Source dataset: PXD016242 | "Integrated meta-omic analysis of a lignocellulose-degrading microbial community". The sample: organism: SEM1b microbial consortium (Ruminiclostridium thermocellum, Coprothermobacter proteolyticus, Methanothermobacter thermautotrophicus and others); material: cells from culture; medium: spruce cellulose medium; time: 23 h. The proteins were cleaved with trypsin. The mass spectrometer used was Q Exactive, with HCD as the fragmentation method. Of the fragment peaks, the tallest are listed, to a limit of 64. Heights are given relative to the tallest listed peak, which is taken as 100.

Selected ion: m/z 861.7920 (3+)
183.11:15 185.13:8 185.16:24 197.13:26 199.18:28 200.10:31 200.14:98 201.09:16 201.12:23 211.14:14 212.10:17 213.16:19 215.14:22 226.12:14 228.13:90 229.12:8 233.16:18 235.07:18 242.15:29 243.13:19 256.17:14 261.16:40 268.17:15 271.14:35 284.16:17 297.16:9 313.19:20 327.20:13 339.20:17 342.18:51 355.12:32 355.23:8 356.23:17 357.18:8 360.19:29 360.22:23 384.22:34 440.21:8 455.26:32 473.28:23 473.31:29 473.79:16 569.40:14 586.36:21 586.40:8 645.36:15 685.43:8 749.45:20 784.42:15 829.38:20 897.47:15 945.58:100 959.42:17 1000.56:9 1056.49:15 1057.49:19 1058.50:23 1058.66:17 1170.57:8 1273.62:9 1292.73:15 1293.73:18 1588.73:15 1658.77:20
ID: NINISEIEQSYSM[Oxidation]LPVYLLVNK
ID confidence: highly likely
Could also be: nothing close
Mods: oxidation on M13
Elemental formula: C116H187N27O37S
From protein: DNA helicase PriA (Cthe_0400, A3DCF9)
Location: 270-291
Taxon: Acetivibrio thermocellus
Neutral mass: 2582.354 Da
Stretches of unproven order: N1-I2, S5-I7, E8-Y11, S12-M13, P15-V16, N21-K22
Ions assigned:
183.11 15 n/a
185.13 8 n/a
185.16 24 n/a
197.13 26 n/a
199.18 28 n/a
200.10 31 n/a
200.14 98 a(2)
201.09 16 n/a
201.12 23 n/a
211.14 14 n/a
212.10 17 n/a
213.16 19 n/a
215.14 22 n/a
226.12 14 n/a
228.13 90 b(2)
229.12 8 n/a
233.16 18 n/a
235.07 18 n/a
242.15 29 n/a
243.13 19 n/a
256.17 14 n/a
261.16 40 y(2)
268.17 15 n/a
271.14 35 n/a
284.16 17 n/a
297.16 9 n/a
313.19 20 n/a
327.20 13 internal-LVN
339.20 17 n/a
342.18 51 b(3)
355.12 32 n/a
355.23 8 n/a
356.23 17 n/a
357.18 8 n/a
360.19 29 internal-PVY
360.22 23 y(3)
384.22 34 n/a
440.21 8 n/a
455.26 32 b(4)
473.28 23 internal-LPVY
473.31 29 y(4)
473.79 16 n/a
569.40 14 n/a
586.36 21 internal-PVYLL
586.40 8 y(5)
645.36 15 n/a
685.43 8 internal-PVYLLV
749.45 20 y(6)
784.42 15 b(7)
829.38 20 n/a
897.47 15 n/a
945.58 100 y(8)
959.42 17 n/a
1000.56 9 n/a
1056.49 15 n/a
1057.49 19 n/a
1058.50 23 n/a
1058.66 17 y(9)
1170.57 8 n/a
1273.62 9 n/a
1292.73 15 y(11)
1293.73 18 y(11) iso1
1588.73 15 n/a
1658.77 20 n/a